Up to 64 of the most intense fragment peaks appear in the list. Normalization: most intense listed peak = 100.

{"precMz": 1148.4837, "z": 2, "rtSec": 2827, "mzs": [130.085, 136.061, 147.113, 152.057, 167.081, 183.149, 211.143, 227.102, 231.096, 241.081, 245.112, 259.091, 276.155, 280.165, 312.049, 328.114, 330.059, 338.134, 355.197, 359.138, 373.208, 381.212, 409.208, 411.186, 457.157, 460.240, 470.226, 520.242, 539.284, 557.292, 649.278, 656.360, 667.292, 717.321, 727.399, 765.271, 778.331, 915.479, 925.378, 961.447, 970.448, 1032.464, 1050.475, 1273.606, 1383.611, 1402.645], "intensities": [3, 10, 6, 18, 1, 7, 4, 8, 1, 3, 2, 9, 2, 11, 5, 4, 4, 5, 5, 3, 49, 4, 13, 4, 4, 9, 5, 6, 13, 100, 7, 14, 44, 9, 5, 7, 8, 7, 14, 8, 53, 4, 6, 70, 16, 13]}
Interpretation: EEPLS(ph)EEEPC(cam)TSTAVPSPEK
Confidence: high, 99%
Alternative assignments: none
PTMs: phosphorylation on S5 and carbamidomethylation on C10 | Error: +1.2 ppm | Share of listed intensity explained: 77% | From protein: Nucleolar protein 58 (Nop58, Q6DFW4) | Species: Mus musculus | Residues the ladder does not order: P3-E6, P9-T11, S12-T13
Fragment annotation: 130.085: y1-NH3 | 147.113: y1 | 183.149: int. PL-CO | 211.143: int. PL | 227.102: int. EP | 231.096: a2 | 241.081: b2-H2O | 259.091: b2 | 276.155: y2 | 338.134: b3-H2O | 355.197: y3-H2O | 359.138: int. PC(cam)T | 373.208: y3 | 381.212: int. VPSP | 411.186: int. PSPE | 460.240: y4 | 539.284: y5-H2O | 557.292: y5 | 656.360: y6 | 667.292: b6-H3PO4 | 727.399: y7 | 765.271: b6 | 915.479: y9 | 925.378: b8-H3PO4 | 970.448: y18-H3PO4^2 | 1273.606: y12 | 1402.645: y13

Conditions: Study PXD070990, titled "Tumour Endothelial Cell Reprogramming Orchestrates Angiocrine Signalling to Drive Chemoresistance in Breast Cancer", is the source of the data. In terms of species, the sample is from Mus musculus. The sample: strain: MMTV-PyMT tumour-derived cancer cells; material: cultured tumour epithelial cells; time: 2 days; extract: phosphopeptides (TiO2 enrichment). The proteins were cleaved with trypsin. These spectra were measured on Q Exactive.